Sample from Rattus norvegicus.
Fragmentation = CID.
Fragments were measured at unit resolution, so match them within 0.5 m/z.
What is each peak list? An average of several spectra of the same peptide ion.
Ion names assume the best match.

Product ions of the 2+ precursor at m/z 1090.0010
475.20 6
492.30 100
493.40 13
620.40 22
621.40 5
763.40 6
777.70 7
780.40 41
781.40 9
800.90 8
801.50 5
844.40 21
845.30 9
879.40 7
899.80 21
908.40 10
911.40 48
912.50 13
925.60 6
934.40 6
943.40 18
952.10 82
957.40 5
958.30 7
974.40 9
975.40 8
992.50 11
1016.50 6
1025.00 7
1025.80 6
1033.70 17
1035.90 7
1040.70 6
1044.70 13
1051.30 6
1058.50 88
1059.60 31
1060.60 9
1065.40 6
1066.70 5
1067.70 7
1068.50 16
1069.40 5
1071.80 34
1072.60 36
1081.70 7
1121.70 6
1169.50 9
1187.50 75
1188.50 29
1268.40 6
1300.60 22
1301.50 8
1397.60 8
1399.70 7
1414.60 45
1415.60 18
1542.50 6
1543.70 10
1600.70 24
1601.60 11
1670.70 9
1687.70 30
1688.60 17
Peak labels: 492.30 is y4 or b4 | 620.40 is y5 | 621.40 is y5 M+1 | 780.40 is y6 | 781.40 is y6 M+1 | 800.90 is y13^2 | 844.40 is y14^2 or b14^2 | 879.40 is b8 | 908.40 is y15^2 | 911.40 is y7 | 912.50 is y7 M+1 | 952.10 is y16^2 | 974.40 is b9-H2O | 992.50 is b9 | 1033.70 is y17^2 | 1058.50 is y8 | 1059.60 is y8 M+1 | 1169.50 is y9-H2O | 1187.50 is y9 | 1188.50 is y9 M+1 | 1300.60 is y10 | 1301.50 is y10 M+1 | 1397.60 is y11-NH3 | 1399.70 is b12 | 1414.60 is y11 | 1415.60 is y11 M+1 | 1542.50 is b13-NH3 | 1543.70 is y12 | 1600.70 is y13 | 1601.60 is y13 M+1 | 1670.70 is b14-NH3 or y14-NH3 | 1687.70 is y14 | 1688.60 is y14 M+1
Putative peptide: IYSQSGENIEFMC[+57.0215]KPGYR
Match confidence: 99%
Other contenders: none found
Formula: C95H143N25O30S2 | Calculated mass: 2177.9874 Da | Bonds covered: 13 of 17 | Order taken from the database: K14-R18